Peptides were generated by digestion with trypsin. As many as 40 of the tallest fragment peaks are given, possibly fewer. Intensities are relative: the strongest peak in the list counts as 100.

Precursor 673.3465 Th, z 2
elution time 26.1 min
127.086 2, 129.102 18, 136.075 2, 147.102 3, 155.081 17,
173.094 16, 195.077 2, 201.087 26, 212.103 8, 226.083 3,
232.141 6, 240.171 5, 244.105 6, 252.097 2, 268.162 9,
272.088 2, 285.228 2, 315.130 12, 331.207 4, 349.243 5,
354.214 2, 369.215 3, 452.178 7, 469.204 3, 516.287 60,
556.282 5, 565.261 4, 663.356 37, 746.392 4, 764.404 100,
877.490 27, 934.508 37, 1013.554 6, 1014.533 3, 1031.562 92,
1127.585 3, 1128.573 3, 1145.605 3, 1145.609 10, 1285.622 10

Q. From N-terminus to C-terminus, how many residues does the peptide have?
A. 13 residues.

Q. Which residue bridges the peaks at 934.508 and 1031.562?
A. The gap comes to 97.054. The residue that fits is proline (P), residue mass 97.053.

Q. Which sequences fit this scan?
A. AENPGITFGQVGR
Assignment confidence: 99%

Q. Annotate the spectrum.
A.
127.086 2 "internal PG-CO", 129.102 18 "?", 136.075 2 "?", 147.102 3 "?", 155.081 17 "internal PG",
173.094 16 "a(2)", 195.077 2 "?", 201.087 26 "b(2)", 212.103 8 "internal NP", 226.083 3 "?",
232.141 6 "y(2)", 240.171 5 "?", 244.105 6 "?", 252.097 2 "?", 268.162 9 "?",
272.088 2 "?", 285.228 2 "?", 315.130 12 "b(3)", 331.207 4 "y(3)", 349.243 5 "?",
354.214 2 "?", 369.215 3 "internal PGIT", 452.178 7 "b(5)-NH3", 469.204 3 "b(5)", 516.287 60 "y(5)",
556.282 5 "?", 565.261 4 "b(6)-NH3", 663.356 37 "y(6)", 746.392 4 "y(7)-H2O", 764.404 100 "y(7)",
877.490 27 "y(8)", 934.508 37 "y(9)", 1013.554 6 "y(10)-H2O", 1014.533 3 "y(10)-NH3", 1031.562 92 "y(10)",
1127.585 3 "y(11)-H2O", 1128.573 3 "y(11)-NH3", 1145.605 3 "y(11)", 1145.609 10 "?", 1285.622 10 "?"

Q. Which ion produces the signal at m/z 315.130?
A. Peak at m/z 315.130, assigned b(3): the first 3 residues (AEN), charge 1+.

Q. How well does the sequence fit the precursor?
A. The m/z calculates to 673.3466, so the error is -0.1 ppm.

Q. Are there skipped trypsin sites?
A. No missed sites.

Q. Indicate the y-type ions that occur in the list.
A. y2, y3, y5, y6, y7, y8, y9, y10 and y11.